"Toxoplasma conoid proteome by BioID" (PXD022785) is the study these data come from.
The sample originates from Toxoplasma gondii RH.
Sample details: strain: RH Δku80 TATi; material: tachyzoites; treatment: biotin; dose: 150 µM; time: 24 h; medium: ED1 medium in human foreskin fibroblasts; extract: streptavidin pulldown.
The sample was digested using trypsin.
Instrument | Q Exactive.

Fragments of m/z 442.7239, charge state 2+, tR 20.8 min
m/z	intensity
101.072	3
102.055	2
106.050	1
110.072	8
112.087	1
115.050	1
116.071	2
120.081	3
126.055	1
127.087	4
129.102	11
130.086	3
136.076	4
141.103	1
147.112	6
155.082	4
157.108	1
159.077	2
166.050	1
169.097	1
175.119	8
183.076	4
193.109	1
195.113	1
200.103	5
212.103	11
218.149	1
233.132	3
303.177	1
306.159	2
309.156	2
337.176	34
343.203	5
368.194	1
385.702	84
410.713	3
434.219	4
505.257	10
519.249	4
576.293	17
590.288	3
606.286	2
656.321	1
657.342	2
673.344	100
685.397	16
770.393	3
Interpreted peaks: 101.072 (imm(Q)) | 112.087 (imm(R-NH3)) | 115.050 (b2) | 127.087 (internal GP-CO) | 141.103 (internal PA-CO) | 155.082 (internal GP) | 157.108 (y1-H2O) | 169.097 (internal PA) | 175.119 (y1) | 195.113 (internal PP) | 200.103 (internal AQ) | 212.103 (b3) | 306.159 (y2) | 309.156 (b4) | 337.176 (y6^2+) | 368.194 (internal PAAQ) | 385.702 (y7^2+) | 434.219 (y3) | 505.257 (y4) | 576.293 (y5) | 656.321 (y6-NH3) | 673.344 (y6) | 770.393 (y7)
Shortlist:
1) GGPPAAQMR	secure
Modified residues: none
Formula: C36H61N13O11S
Theoretical neutral mass: 883.4334 Da
Error: -0.2 ppm
Bonds covered: 7 of 8
Protein: DEAH-box RNA/DNA helicase, putative (BN1205_009850, B9QI34)
Species: Toxoplasma gondii
Neutral mass: 883.433 Da
Stretches of unproven order: none